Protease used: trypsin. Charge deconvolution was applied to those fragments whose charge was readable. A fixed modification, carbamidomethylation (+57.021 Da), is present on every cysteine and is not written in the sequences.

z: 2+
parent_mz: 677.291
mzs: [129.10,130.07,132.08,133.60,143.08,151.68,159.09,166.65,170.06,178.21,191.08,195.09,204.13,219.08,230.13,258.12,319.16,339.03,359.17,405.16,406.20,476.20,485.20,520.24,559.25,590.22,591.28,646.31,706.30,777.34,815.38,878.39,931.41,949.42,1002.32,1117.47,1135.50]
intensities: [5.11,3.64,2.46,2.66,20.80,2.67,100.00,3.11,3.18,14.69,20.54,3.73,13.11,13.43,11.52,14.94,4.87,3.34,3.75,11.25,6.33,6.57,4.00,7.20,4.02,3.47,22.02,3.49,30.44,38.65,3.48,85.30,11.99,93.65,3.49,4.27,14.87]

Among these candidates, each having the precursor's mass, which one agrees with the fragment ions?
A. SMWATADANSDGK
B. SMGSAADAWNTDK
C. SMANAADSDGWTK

SMWATADANSDGK, listed as A. The b and y ion matches total 13 for A, 2 for B and 2 for C.

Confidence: 99%
Ions assigned:
129.10,y1-H2O
159.09,immonium W
191.08,a2
204.13,y2
219.08,b2
230.13,WA-CO internal
258.12,WA internal
319.16,y3
405.16,b3
406.20,y4
476.20,b4
520.24,y5
559.25,y11-H2O^2
591.28,y6
706.30,y7
777.34,y8
878.39,y9
931.41,y10-H2O
949.42,y10
1135.50,y11